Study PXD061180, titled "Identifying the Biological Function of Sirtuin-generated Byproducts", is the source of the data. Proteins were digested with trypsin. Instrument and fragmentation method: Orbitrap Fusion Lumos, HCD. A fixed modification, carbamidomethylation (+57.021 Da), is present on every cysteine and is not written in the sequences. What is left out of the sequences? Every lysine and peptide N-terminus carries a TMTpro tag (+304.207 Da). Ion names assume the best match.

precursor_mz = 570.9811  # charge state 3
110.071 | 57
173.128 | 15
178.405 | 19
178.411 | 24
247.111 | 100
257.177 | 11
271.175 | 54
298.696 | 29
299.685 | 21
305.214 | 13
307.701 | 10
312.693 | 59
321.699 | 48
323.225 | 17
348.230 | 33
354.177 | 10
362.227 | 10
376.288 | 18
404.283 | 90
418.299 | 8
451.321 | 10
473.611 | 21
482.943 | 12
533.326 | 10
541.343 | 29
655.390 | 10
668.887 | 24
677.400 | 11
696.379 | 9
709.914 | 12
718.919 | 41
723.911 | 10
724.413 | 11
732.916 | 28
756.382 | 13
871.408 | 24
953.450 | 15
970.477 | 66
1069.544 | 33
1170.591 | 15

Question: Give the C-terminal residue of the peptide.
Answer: M, that is, methionine.

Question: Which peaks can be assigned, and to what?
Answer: 110.07 immonium H, 247.11 y2, 271.18 b2 2+, 305.21 intact tag, 312.69 b3-H2O 2+, 321.70 b3 2+, 354.18 int(PQQ), 362.23 b4-H2O 2+, 376.29 a1, 404.28 b1, 541.34 b2, 668.89 b9 2+, 723.91 b10-H2O 2+, 724.41 b10-H2O 2+ isotope, 732.92 b10 2+, 756.38 y6, 871.41 y7, 953.45 y8-NH3, 970.48 y8, 1069.54 y9, 1170.59 y10

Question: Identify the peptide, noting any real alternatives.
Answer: VHTVVDRPQQPM
Chance of being right: 99%
Alternatives: -

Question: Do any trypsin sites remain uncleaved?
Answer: Missed cleavages: none.